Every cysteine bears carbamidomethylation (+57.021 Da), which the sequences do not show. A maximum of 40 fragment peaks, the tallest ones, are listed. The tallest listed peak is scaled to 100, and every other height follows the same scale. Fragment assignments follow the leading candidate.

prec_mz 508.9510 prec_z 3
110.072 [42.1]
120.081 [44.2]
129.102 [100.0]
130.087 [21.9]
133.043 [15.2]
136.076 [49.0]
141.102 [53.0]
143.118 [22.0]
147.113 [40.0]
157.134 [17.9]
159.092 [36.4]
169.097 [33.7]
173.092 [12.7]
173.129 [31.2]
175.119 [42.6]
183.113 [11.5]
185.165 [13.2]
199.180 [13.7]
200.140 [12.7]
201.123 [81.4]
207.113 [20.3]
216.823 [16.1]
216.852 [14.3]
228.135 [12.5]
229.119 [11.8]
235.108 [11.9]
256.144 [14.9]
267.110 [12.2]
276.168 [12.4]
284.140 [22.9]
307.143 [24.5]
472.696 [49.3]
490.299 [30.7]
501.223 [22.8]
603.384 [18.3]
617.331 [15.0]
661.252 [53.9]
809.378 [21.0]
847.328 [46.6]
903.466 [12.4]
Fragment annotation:
110.072	Imm-H
129.102	y1-H2O
130.087	y1-NH3
147.113	y1
201.123	a2
229.119	b2
490.299	y4
603.384	y5
809.378	b7
Putative peptide: DIEHTVNLLNTKK [very likely, 90%]
Formula: C66H113N19O22
Monoisotopic mass: 1523.8308 Da
Error: +0.3 ppm
Cleavages seen: 5 of 12
Neutral mass: 1523.831 Da

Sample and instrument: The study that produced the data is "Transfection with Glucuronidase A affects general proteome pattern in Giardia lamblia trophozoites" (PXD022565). The sample was taken from Giardia duodenalis assemblage B. The study tests how stable transfection with a plasmid expressing a foreign gene (E. coli glucuronidase A, GusA, with a puromycin resistance marker) changes the whole proteome of Giardia lamblia WBC6 trophozoites. Untransfected and GusA-transfected trophozoites were compared by label-free shotgun proteomics with three biological replicates each and three repeat injections. Recorded for this sample: strain: WBC6; material: trophozoites; genotype: wild type (untransfected); medium: modified TYI-S-33. Proteins were proteolysed with trypsin. Recorded with HCD fragmentation (instrument: Q Exactive HF).